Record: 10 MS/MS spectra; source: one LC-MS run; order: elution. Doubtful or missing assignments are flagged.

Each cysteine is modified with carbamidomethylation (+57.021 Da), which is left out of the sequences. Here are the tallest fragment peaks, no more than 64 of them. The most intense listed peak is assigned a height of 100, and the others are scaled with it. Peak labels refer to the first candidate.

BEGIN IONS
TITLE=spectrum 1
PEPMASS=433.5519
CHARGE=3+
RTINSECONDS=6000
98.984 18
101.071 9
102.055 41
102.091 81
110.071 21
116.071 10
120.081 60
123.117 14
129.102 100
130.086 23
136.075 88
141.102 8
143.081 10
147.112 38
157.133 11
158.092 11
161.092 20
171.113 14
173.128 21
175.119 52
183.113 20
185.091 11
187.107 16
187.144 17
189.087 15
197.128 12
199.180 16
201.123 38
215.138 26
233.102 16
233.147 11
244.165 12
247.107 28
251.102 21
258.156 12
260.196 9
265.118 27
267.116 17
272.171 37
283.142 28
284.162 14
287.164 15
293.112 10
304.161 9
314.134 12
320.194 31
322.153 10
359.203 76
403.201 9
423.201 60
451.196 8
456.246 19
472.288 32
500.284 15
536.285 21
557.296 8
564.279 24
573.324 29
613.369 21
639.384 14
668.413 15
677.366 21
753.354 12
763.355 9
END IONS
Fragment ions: y1 +R at 175.119; y2 +M[Oxidation] at 322.153; y3 +T at 423.201; y4 +L at 536.285; b6 at 763.355; y1-NH3 at 158.092; y2-CH4SO at 258.156; y3-CH4SO at 359.203; y4-CH4SO at 472.288; E immonium at 102.055; Y immonium at 136.075
Candidate: VKYENELTM[Oxidation]R
ID confidence: 90%
Theoretical neutral mass: 1297.6336 Da | Backbone bonds with an ion: 4 of 9 | Protein's organism: Danio rerio

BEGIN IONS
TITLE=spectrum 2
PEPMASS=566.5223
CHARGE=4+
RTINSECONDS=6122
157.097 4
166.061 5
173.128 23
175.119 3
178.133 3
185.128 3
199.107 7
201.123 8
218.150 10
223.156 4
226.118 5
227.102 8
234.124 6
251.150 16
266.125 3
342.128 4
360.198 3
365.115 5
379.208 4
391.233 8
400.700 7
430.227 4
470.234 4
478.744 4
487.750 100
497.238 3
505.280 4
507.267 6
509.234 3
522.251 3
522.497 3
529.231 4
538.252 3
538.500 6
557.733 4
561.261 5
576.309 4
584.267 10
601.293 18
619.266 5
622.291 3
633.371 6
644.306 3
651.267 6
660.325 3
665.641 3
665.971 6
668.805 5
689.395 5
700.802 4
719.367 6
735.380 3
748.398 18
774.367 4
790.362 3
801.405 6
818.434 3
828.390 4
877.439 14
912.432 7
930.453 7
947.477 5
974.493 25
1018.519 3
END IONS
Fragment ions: y2 +AK at 218.150; y8 2+ at 529.231; y10 2+ +DE at 651.267; y11 2+ +V at 700.802; y17 4+ at 538.252; b2 +LH at 251.150; b3 +Q at 379.208; b4 +Q at 507.267; b6 +ID at 735.380; y2-NH3 at 201.123; y4-CH4SO at 430.227; y8-CH4SO 2+ at 497.238; y10-CH4SO 2+ at 619.266; y11-CH4SO 2+ at 668.805; a2 at 223.156; y17 4+ M+1 at 538.500
Candidate: LHQQIDKVDEERYDM[Oxidation]EAK
ID confidence: 90%
Theoretical neutral mass: 2262.0587 Da | Backbone bonds with an ion: 9 of 17 | Protein's organism: Danio rerio

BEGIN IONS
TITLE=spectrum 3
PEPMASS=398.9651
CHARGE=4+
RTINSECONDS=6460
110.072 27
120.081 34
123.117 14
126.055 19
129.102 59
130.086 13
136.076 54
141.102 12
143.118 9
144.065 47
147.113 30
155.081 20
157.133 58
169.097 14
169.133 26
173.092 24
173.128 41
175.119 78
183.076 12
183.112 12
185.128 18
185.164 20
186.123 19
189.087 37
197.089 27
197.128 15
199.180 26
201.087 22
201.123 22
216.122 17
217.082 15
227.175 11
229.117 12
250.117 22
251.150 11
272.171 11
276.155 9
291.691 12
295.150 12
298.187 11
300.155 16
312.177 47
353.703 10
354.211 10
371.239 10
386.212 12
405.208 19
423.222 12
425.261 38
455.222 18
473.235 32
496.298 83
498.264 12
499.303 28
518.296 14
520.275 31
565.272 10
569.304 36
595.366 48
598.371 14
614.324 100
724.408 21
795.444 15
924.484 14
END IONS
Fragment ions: y1 +R at 175.119; y2 +H at 312.177; y3 +I at 425.261; y4 +A at 496.298; y5 +V at 595.366; y5 2+ at 298.187; y6 +E at 724.408; y7 +A at 795.444; y8 +E at 924.484; b2 +DT at 217.082; b5 +GKA at 473.235; y2-NH3 at 295.150; y6-H2O 2+ at 353.703; b5-H2O at 455.222; a2 at 189.087; VEA internal at 300.155; GKAP internal at 354.211; H immonium at 110.072
Candidate: DTGKAPVEAEVAIHR
ID confidence: 99%
Theoretical neutral mass: 1591.8318 Da | Backbone bonds with an ion: 10 of 14 | Protein's organism: Danio rerio

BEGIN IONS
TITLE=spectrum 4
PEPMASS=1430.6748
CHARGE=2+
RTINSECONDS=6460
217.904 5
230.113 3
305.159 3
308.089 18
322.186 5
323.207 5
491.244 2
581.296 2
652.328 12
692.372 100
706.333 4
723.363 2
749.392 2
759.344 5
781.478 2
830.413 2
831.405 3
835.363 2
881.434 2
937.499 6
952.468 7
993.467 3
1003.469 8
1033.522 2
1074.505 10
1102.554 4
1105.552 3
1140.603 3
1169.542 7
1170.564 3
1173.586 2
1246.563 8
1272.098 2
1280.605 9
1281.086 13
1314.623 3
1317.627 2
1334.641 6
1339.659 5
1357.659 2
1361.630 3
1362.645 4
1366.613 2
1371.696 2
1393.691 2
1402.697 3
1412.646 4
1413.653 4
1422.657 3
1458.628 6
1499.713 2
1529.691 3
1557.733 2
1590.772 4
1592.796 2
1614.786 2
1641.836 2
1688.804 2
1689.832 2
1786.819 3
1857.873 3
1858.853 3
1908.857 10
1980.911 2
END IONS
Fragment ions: y5 at 491.244; y8 +GSA at 706.333; y9 +E at 835.363; y11 +PA at 1003.469; y12 +A at 1074.505; y14 +GD at 1246.563; y16 +PD at 1458.628; y17 +A at 1529.691; y21 at 1908.857; y27 2+ at 1280.605; b3 +SAA at 230.113; b9 at 881.434; b10 +A at 952.468; b15 at 1402.697; b17 +PD at 1614.786; b19 +GD at 1786.819; b20 +A at 1857.873; y27-NH3 2+ at 1272.098; b14-NH3 at 1314.623; PPK internal at 323.207; PPKEE internal at 581.296; PPKEEA internal at 652.328
Candidate: SAAAPPKEEAPPANAPDGDAPAEGSASAGEK
ID confidence: 90%
Theoretical neutral mass: 2859.3159 Da | Backbone bonds with an ion: 12 of 30 | Protein's organism: Danio rerio

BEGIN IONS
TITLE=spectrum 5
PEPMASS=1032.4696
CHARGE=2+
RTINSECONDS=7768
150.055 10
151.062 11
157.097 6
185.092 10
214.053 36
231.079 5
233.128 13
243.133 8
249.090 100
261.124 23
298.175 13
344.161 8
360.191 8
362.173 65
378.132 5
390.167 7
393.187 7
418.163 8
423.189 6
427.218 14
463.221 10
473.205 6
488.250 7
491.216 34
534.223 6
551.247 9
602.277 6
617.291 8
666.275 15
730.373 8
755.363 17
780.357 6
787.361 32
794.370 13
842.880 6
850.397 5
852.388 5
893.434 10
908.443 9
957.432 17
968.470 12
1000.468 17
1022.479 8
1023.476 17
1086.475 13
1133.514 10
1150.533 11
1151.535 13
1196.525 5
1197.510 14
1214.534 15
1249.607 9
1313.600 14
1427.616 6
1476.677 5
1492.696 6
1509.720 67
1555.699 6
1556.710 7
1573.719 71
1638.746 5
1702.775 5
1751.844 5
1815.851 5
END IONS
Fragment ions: y3 +M[Oxidation]EK at 423.189; y4 +Q at 551.247; y5 +D at 666.275; y6 +K at 794.370; y7 +Y at 957.432; y8 +E at 1086.475; y9 +Q at 1214.534; y10 +V at 1313.600; y12 +PY at 1573.719; y12 2+ at 787.361; y14 +LE at 1815.851; b2 +TM[Oxidation] at 249.090; b3 +L at 362.173; b4 +E at 491.216; b7 +PYV at 850.397; y4-NH3 at 534.223; y5-CH4SO at 602.277; y6-CH4SO at 730.373; y7-CH4SO at 893.434; y8-CH4SO at 1022.479; y9-CH4SO at 1150.533; y9-H2O at 1196.525; y9-NH3 at 1197.510; y10-CH4SO at 1249.607; y12-CH4SO at 1509.720; y12-H2O at 1555.699; y12-CH4SO 2+ at 755.363; y13-H2O 2+ at 842.880; y14-CH4SO at 1751.844; b2-CH4SO at 185.092; b2-H2O at 231.079; b3-CH4SO at 298.175; b3-H2O at 344.161; b4-CH4SO at 427.218; b4-H2O at 473.205; a4 at 463.221; prec-CH4SO 2+ at 1000.468; LE internal at 243.133; M[Oxidation]L internal at 261.124; PYV internal at 360.191; M[Oxidation]LE internal at 390.167; PYVQ internal at 488.250; PYVQE internal at 617.291; PYVQEY internal at 780.357; y9-CH4SO M+1 at 1151.535; y12-H2O M+1 at 1556.710
Candidate: TM[Oxidation]LEPYVQEYKDQM[Oxidation]EK
ID confidence: 99%
Theoretical neutral mass: 2062.9227 Da | Backbone bonds with an ion: 11 of 15 | Protein's organism: Danio rerio

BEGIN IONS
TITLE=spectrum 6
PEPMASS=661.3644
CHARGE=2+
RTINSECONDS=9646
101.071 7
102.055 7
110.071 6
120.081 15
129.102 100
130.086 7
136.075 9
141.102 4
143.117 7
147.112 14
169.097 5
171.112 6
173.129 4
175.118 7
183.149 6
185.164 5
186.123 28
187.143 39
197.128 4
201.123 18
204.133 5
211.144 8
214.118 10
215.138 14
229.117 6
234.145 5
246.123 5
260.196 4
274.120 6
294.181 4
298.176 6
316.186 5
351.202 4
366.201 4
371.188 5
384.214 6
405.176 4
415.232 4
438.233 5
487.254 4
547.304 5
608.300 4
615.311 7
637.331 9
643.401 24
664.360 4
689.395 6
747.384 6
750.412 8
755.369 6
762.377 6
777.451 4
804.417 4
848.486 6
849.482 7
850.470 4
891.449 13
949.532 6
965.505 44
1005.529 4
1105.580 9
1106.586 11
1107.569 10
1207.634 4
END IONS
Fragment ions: y1 +K at 147.112; y2 +G at 204.133; y3 +F at 351.202; y5 +EQ at 608.300; y6 +F at 755.369; y8 +PI at 965.505; y9 2+ +K at 547.304; b2 +DL at 229.117; y1-H2O at 129.102; y1-NH3 at 130.086; y2-H2O at 186.123; a2 at 201.123; FEQ internal at 405.176; PIFE internal at 487.254; PIFEQ internal at 615.311; PIFEQF internal at 762.377; Q immonium at 101.071; E immonium at 102.055; F immonium at 120.081
Candidate: DLKPIFEQFGK
ID confidence: 65%
Next best: DLKPLFEQFGK, probability 30%

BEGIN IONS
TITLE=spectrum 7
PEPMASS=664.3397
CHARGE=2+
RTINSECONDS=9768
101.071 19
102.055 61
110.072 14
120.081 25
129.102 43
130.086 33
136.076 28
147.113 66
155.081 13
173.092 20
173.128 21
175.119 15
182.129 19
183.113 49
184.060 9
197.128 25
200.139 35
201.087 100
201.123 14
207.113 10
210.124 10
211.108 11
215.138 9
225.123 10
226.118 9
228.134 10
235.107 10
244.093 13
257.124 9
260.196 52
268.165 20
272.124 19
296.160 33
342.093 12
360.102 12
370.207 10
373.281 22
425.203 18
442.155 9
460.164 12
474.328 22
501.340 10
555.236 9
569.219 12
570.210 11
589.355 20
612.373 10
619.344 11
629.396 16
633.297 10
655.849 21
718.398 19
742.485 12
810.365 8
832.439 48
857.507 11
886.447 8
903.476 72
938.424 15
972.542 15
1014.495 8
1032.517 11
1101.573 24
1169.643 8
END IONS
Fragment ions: y1 +K at 147.113; y2 +L at 260.196; y3 +I at 373.281; y4 +T at 474.328; y5 +D at 589.355; y6 +E at 718.398; y7 +N at 832.439; y8 +A at 903.476; y9 +E at 1032.517; b2 +[Gln->pyro-Glu]-QL at 225.123; b3 +A at 296.160; b4 +E at 425.203; y1-H2O at 129.102; y1-NH3 at 130.086; y8-NH3 at 886.447; b2-H2O at 207.113; a2 at 197.128; a3 at 268.165; AEA internal at 272.124; NEDT internal at 460.164; Q immonium at 101.071; E immonium at 102.055
Candidate: [Gln->pyro-Glu]-QLAEANEDTILK
ID confidence: 99%
Theoretical neutral mass: 1326.6667 Da | Backbone bonds with an ion: 10 of 11 | Protein's organism: Danio rerio
Apparently also in the isolation window: QVEDDIQQLLK, 2+, precursor 664.86. Ions: b2 at 228.134; y4 at 501.340; y5 at 629.396; y6 at 742.485; y7 at 857.507; y8 at 972.542; y9 at 1101.573

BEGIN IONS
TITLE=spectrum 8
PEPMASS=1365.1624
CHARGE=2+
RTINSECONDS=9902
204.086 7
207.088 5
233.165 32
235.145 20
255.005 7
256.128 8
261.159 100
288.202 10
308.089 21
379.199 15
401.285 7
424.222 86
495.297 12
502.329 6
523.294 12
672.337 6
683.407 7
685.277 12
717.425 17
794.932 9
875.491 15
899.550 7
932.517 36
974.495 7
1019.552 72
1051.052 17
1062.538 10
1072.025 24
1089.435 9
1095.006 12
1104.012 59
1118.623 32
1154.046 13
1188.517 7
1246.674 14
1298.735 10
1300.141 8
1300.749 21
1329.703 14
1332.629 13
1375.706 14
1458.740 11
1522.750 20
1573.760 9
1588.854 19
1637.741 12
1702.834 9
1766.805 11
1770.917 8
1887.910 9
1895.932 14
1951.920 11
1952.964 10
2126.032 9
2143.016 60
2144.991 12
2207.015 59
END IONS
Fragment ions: y2 +LR at 288.202; y3 +I at 401.285; y4 +T at 502.329; y6 +TN at 717.425; y8 +GT at 875.491; y9 +G at 932.517; y10 +S at 1019.552; y11 +V at 1118.623; y12 +Q at 1246.674; y13 +E at 1375.706; y14 +M[Oxidation] at 1522.750; y16 +ED at 1766.805; y19 +GGA at 1951.920; y22 +PAS at 2207.015; y22 2+ at 1104.012; b2 +IF at 261.159; b3 +Y at 424.222; b4 +V at 523.294; y19-CH4SO at 1887.910; y22-CH4SO at 2143.016; y22-H2O 2+ at 1095.006; a2 at 233.165; a4 at 495.297; PAS internal at 256.128
Candidate: IFYVPASGGAEDM[Oxidation]EQVSGGTTNTILR
ID confidence: 99%
Theoretical neutral mass: 2728.3014 Da | Backbone bonds with an ion: 16 of 25 | Protein's organism: Danio rerio

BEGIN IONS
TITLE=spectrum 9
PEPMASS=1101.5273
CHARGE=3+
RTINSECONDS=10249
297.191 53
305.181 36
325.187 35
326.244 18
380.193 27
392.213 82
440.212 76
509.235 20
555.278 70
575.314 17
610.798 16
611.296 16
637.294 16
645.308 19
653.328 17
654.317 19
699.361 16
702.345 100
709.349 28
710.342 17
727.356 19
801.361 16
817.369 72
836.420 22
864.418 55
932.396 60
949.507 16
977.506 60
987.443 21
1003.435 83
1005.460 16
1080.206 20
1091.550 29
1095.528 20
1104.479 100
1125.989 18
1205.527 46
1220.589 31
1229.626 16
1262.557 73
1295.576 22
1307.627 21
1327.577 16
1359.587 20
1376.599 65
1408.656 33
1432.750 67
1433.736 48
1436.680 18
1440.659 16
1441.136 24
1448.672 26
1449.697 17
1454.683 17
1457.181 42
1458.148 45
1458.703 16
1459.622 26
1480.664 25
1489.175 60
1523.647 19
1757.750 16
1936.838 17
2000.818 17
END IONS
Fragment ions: y3 +GTK at 305.181; y4 +S at 392.213; y5 +Y at 555.278; y6 +F at 702.345; y7 +D at 817.369; y8 +D at 932.396; y9 +A at 1003.435; y10 +T at 1104.479; y11 +T at 1205.527; y12 +G at 1262.557; y13 +N at 1376.599; y14 +M[Oxidation] at 1523.647; y16 +SF at 1757.750; y18 +NE at 2000.818; y20 2+ +HL at 1125.989; y27 2+ at 1440.659; y28 2+ +P at 1489.175; b3 +LVL at 326.244; y13-NH3 at 1359.587; y28-NH3 2+ at 1480.664; b21-NH3 2+ at 1091.550; prec-H2O 3+ at 1095.528; LPGG internal at 325.187; PGGID internal at 440.212
Candidate: LVLPGGIDTSVHLNESFM[Oxidation]NGTTADDFYSGTK
ID confidence: 99%
Theoretical neutral mass: 3301.5449 Da | Backbone bonds with an ion: 17 of 30 | Protein's organism: Danio rerio

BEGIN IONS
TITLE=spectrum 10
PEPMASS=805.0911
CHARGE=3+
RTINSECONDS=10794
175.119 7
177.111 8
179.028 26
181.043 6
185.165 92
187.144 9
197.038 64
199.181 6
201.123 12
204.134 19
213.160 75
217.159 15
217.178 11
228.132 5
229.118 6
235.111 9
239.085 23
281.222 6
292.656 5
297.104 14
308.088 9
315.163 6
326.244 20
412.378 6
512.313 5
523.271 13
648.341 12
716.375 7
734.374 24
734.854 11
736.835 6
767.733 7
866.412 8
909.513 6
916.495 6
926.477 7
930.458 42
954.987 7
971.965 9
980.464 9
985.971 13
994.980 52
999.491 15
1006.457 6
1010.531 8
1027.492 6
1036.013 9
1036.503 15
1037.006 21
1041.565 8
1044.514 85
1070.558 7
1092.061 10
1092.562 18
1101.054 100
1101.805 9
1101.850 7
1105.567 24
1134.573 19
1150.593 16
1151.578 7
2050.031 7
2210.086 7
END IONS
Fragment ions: y2 +GK at 204.134; y8 at 916.495; y9 2+ +E at 523.271; y16 2+ at 930.458; y17 2+ +E at 994.980; y18 2+ +V at 1044.514; y19 2+ +I at 1101.054; y19 3+ at 734.374; y20 2+ +V at 1150.593; b2 +LV at 213.160; b3 +I at 326.244; b19 2+ at 1105.567; y3-H2O at 315.163; y17-H2O 2+ at 985.971; y18-NH3 2+ at 1036.013; y19-H2O 2+ at 1092.061; a2 at 185.165; VE-CO internal at 201.123; VE internal at 229.118; y19-H2O 2+ M+1 at 1092.562
Candidate: LVIVEGELERTEERAELNEGK
ID confidence: 90%
Theoretical neutral mass: 2412.2496 Da | Backbone bonds with an ion: 8 of 20 | Protein's organism: Danio rerio

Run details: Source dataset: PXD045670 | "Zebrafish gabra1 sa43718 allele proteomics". Species of origin: Danio rerio. Experimental condition: material: whole brain homogenate. The proteins were cleaved with trypsin. The instrument used was Q Exactive.